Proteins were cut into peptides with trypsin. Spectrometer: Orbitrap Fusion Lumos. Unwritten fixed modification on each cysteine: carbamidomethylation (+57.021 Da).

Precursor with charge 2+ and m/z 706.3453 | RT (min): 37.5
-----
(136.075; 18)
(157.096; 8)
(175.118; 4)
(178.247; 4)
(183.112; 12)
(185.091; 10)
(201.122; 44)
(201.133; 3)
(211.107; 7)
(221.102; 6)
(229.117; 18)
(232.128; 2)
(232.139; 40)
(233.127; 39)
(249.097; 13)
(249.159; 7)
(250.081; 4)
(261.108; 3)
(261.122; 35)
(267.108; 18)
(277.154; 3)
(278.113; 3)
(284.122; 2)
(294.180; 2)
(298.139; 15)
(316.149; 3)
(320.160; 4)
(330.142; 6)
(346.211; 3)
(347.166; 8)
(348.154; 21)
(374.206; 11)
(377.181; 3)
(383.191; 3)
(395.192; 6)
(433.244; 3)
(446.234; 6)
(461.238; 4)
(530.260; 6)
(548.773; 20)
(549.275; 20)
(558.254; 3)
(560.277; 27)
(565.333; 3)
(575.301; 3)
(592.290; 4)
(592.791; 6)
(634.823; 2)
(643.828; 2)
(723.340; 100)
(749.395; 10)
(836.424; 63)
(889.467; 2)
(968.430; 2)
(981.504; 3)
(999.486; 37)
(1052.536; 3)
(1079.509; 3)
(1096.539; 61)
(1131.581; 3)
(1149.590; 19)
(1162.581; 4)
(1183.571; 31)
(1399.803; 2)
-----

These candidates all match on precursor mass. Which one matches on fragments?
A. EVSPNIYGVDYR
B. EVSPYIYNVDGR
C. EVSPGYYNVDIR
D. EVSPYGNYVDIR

EVSPYIYNVDGR, option B. Matched fragment ions of the b and y series: 8 for A, 14 for B, 8 for C and 9 for D.

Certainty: 99%
Annotated peaks:
m/z 175.118: y1
m/z 232.139: y2
m/z 347.166: y3
m/z 446.234: y4
m/z 560.277: y5
m/z 723.340: y6
m/z 836.424: y7
m/z 999.486: y8
m/z 1096.539: y9
m/z 548.773: y9++
m/z 1183.571: y10
m/z 592.290: y10++
m/z 229.117: b2
m/z 316.149: b3
m/z 330.142: y3-NH3
m/z 1079.509: y9-NH3
m/z 211.107: b2-H2O
m/z 298.139: b3-H2O
m/z 395.192: b4-H2O
m/z 558.254: b5-H2O
m/z 201.122: a2
m/z 157.096: int SP-CO
m/z 185.091: int SP
m/z 233.127: int PY-CO
m/z 249.159: int YI-CO
m/z 261.122: int PY
m/z 277.154: int YI
m/z 278.113: int YN
m/z 348.154: int SPY
m/z 374.206: int PYI
m/z 377.181: int YNV
m/z 461.238: int SPYI
m/z 136.075: imm. Y
m/z 549.275: y9++ isotope